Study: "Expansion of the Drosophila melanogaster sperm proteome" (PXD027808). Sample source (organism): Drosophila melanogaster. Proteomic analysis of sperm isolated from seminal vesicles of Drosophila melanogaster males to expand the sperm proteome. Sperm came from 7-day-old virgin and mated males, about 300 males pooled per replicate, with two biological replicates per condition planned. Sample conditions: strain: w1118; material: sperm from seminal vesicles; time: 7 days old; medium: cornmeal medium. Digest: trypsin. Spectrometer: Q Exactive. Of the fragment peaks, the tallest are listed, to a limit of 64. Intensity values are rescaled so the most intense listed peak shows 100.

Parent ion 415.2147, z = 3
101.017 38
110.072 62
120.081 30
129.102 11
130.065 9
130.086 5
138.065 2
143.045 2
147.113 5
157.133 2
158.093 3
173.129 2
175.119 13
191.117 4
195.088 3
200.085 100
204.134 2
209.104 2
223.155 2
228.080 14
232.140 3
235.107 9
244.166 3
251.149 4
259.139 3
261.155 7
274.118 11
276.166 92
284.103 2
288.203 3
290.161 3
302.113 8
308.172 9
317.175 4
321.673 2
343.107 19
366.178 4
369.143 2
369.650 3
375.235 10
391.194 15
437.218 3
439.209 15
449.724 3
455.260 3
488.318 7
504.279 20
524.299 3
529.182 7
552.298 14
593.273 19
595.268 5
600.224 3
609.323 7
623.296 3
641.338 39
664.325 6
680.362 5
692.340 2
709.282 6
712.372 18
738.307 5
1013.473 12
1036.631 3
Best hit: HGLMIVGGSMGGK [very strong, 99%]
Mods: none; Intensity explained: 22%; Bonds covered: 8 of 12; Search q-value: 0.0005; Source protein: Dynein, axonemal, heavy chain 3, isoform D (Dnah3, Q9VZ77); Location: 1933-1945; Neutral mass: 1242.622 Da; Order not shown by the fragments: H1-G2, G7-M10
Fragment matches:
ion	m/z
y1	147.11
y2	204.13
y3	261.16
y7	593.27
y8	692.34
b2	195.09
b3	308.17
b4	439.21
b5	552.30
y1-H2O	129.10
y1-NH3	130.09
b3-H2O	290.16
b6-H2O++	317.18
a5	524.30
imm H	110.07